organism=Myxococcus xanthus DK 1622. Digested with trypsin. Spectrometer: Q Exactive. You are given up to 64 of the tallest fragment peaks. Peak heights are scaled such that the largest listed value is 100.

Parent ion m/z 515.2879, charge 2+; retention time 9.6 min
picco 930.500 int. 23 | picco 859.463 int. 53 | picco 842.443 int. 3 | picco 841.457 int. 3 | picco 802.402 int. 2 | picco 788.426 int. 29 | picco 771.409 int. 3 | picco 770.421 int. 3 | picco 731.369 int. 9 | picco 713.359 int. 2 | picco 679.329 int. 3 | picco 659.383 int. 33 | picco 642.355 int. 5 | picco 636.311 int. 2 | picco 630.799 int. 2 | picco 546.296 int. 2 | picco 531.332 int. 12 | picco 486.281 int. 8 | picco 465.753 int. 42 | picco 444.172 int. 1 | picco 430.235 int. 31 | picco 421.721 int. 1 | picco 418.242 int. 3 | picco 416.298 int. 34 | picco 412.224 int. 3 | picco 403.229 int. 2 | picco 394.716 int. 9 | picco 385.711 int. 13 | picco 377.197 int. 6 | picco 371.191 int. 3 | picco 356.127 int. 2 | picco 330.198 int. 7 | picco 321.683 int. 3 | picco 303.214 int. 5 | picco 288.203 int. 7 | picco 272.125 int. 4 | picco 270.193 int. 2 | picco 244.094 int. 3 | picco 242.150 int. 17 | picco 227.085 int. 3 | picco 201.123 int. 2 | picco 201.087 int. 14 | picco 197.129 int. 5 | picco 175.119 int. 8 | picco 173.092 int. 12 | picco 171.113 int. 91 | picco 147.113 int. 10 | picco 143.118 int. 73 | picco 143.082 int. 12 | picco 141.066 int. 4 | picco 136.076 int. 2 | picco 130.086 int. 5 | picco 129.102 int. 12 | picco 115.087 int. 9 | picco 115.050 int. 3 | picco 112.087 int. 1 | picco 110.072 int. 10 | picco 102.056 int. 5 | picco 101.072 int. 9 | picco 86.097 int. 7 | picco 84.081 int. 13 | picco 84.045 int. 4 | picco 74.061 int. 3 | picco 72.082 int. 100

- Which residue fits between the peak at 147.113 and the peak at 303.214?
  The peaks are 156.101 apart, matching arginine (R) with residue mass 156.101.

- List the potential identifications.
  VAAEQDLRK (confidence 0.99)

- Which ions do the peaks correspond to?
  - immonium V, 72.082
- immonium E-18, 84.045
- immonium K-17, 84.081
- immonium L/I, 86.097
- immonium Q, 101.072
- immonium E, 102.056
- immonium R-17, 112.087
- internal AA-28, 115.087
- y(1)-18, 129.102
- y(1)-17, 130.086
- internal AA, 143.082
- a(2), 143.118
- y(1), 147.113
- b(2), 171.113
- internal AE-28, 173.092
- internal AE, 201.087
- b(3), 242.150
- internal QD, 244.094
- internal LR, 270.193
- internal AAE, 272.125
- y(2), 303.214
- y(5)-17^2+, 321.683
- y(5)^2+, 330.198
- b(4), 371.191
- y(6)-18^2+, 385.711
- y(6)^2+, 394.716
- y(3), 416.298
- y(7)-17^2+, 421.721
- y(7)^2+, 430.235
- internal AEQD, 444.172
- y(8)^2+, 465.753
- y(5)-17, 642.355
- y(5), 659.383
- y(6)-18, 770.421
- y(6), 788.426
- y(7)-18, 841.457
- y(7)-17, 842.443
- y(7), 859.463
- y(8), 930.500

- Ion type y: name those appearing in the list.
  y1, y2, y3, y5, y6, y7 and y8.